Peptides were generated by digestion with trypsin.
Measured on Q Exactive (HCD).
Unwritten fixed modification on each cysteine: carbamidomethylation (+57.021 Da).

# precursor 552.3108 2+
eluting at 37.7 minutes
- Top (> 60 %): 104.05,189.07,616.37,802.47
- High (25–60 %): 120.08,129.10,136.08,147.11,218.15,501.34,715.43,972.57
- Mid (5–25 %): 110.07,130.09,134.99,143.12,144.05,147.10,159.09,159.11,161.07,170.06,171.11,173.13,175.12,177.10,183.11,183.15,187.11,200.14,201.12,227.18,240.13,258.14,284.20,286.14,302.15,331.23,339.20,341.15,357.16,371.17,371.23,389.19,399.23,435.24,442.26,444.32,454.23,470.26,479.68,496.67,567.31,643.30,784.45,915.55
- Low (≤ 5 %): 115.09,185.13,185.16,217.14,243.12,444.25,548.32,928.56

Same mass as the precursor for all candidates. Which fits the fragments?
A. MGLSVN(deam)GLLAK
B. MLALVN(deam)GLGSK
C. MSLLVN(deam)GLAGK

Answer: A
Count the b and y ions that match: 13 for A, 2 for B and 2 for C.

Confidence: 99%
Peak labels: 189.07 [b2] | 616.37 [y6] | 802.47 [y8] | 104.05 [immonium M] | 715.43 [y7] | 972.57 [y10] | 218.15 [y2] | 501.34 [y5] | 129.10 [y1-H2O] | 147.11 [y1] | 331.23 [y3] | 258.14 [int GLS] | 302.15 [b3] | 201.12 [y2-NH3] | 130.09 [y1-NH3] | 286.14 [int N(deam)GL] | 161.07 [a2] | 399.23 [int N(deam)GLL] | 143.12 [int GL-CO] | 171.11 [int GL] | 159.11 [int SV-CO] | 371.17 [b4-H2O] | 915.55 [y9] | 240.13 [int GLS-H2O] | 389.19 [b4] | 444.32 [y4] | 187.11 [int SV] | 227.18 [int LL] | 200.14 [y2-H2O] | 284.20 [int GLL] | 185.13 [int LA]